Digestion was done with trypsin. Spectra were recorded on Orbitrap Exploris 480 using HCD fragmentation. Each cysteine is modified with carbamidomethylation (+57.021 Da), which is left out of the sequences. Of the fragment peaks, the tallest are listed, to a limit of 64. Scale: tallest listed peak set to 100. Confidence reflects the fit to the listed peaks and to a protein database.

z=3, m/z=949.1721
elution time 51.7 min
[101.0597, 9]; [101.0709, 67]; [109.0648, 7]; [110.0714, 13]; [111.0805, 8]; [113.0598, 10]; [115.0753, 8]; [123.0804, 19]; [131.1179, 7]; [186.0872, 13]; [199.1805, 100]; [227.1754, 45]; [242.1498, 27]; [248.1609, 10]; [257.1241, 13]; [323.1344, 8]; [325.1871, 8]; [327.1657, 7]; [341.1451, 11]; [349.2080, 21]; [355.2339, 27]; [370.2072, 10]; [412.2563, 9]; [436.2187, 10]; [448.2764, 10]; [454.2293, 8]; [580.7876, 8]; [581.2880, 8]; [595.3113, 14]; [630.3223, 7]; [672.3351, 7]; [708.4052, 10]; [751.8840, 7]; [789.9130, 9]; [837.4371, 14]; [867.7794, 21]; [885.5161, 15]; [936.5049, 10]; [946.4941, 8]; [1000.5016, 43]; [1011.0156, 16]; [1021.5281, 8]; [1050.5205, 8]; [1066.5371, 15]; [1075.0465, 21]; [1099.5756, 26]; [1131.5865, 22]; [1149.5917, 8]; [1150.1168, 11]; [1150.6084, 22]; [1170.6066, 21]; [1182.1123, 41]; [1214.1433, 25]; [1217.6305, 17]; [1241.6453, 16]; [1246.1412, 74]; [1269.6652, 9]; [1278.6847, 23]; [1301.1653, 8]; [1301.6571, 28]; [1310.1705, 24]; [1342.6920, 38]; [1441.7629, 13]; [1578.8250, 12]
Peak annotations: 101.0709 -> immonium Q, 110.0714 -> immonium H, 186.0872 -> QG internal, 199.1805 -> a2, 227.1754 -> b2, 242.1498 -> LQ internal, 248.1609 -> y2, 257.1241 -> QGA internal, 349.2080 -> y3, 355.2339 -> b3, 370.2072 -> LQGA internal, 412.2563 -> b4, 448.2764 -> y4, 595.3113 -> y5, 789.9130 -> y14(2+), 837.4371 -> y7, 936.5049 -> y8-64, 946.4941 -> y17(2+), 1000.5016 -> y8, 1011.0156 -> y18(2+), 1066.5371 -> y19-17(2+), 1075.0465 -> y19(2+), 1099.5756 -> y9, 1131.5865 -> y20(2+), 1150.1168 -> y21-64(2+), 1150.6084 -> y21-64(2+) 13C, 1170.6066 -> y10, 1182.1123 -> y21(2+), 1214.1433 -> y23-64(2+), 1217.6305 -> y22(2+), 1241.6453 -> y11, 1246.1412 -> y23(2+), 1301.1653 -> y24-18(2+), 1301.6571 -> y24-17(2+), 1310.1705 -> y24(2+), 1342.6920 -> y12, 1441.7629 -> y13, 1578.8250 -> y14
Peptide: LLQGATLQEALEHVTAAVYEIM[Oxidation]VTTK
Confidence: 99%
Modifications: oxidation on M22; Calculated mass: 2844.4943 Da; Precursor error: +0.1 ppm; Intensity explained: 78%; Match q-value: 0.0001